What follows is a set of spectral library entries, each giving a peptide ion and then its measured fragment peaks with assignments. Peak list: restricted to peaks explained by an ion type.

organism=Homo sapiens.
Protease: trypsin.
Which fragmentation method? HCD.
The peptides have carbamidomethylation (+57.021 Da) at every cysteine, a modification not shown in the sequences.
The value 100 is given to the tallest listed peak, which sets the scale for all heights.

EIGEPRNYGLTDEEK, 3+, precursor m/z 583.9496
102.056 37 a1
129.103 35 y1-H2O
130.086 18 y1-NH3
136.076 41 immonium Y
143.118 11 int IG-CO
147.113 37 y1
159.076 11 int GE-CO
171.113 5 int IG
187.072 56 int GE
199.072 4 int TD-H2O
203.103 5 y3^2
215.139 59 a2
217.083 5 int TD
225.124 9 b2-H2O
231.098 9 int EE-CO
243.134 13 b2
258.145 14 y2-H2O
259.092 10 int EE
276.155 10 y2
387.190 14 y3-H2O
405.197 4 y3
520.228 9 y4
526.248 9 b5
588.291 8 int PRNYG
621.273 12 y5
652.813 8 y11-NH3^2
661.324 100 y11^2
734.353 8 y6
754.355 49 y13^2
778.382 5 b7-H2O
791.379 12 y7
998.471 5 b9-H2O
Confidence: 99%

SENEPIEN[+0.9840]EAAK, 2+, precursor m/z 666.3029
102.056 3 immonium E
129.102 3 y1-H2O
130.087 2 y1-NH3
147.113 7 y1
183.150 5 int PI-CO
189.087 21 a2
199.072 5 b2-H2O
211.145 2 int PI
216.098 11 int EN-CO
217.082 33 b2
226.083 16 int EN-H2O
244.093 29 int EN
289.187 7 y3
313.115 3 b3-H2O
314.099 2 b3-NH3
331.125 21 b3
340.187 4 int EPI
341.146 1 int NEP
373.137 2 int ENE
418.232 8 y4
432.174 7 a4
436.723 22 y8^2
442.159 3 b4-H2O
443.143 9 b4-NH3
455.216 2 int PIEN[+0.9840]
460.169 17 b4
533.257 21 y5
584.261 4 int PIEN[+0.9840]E
644.290 4 y6-H2O
655.292 4 int PIEN[+0.9840]EA
662.300 18 y6
775.383 10 y7
854.427 4 y8-H2O
872.437 100 y8
983.475 4 y9-H2O
1001.479 6 y9
1098.501 3 y10-NH3
1115.523 11 y10
Confidence: 99%

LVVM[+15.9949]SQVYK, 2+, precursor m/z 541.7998
129.102 6 y1-H2O
130.086 5 y1-NH3
136.076 3 immonium Y
147.113 11 y1
171.149 5 int VV-CO
185.165 100 a2
199.144 3 int VV
213.160 50 b2
216.097 3 int SQ
247.111 6 int VM[+15.9949]
310.176 14 y2
312.228 5 b3
315.166 5 int SQV
346.178 2 int VVM[+15.9949]
363.133 4 int M[+15.9949]SQ
386.189 3 y6^2
403.723 8 y7-CH4SO^2
409.244 7 y3
426.719 3 y7-H2O^2
435.722 26 y7^2
459.262 2 b4
462.201 10 int VM[+15.9949]SQ
537.304 4 y4
624.335 40 y5
707.372 14 y6-CH4SO
753.364 2 y6-H2O
771.369 43 y6
806.439 49 y7-CH4SO
852.425 2 y7-H2O
870.438 91 y7
905.506 6 y8-CH4SO
969.507 11 y8
Confidence: 99%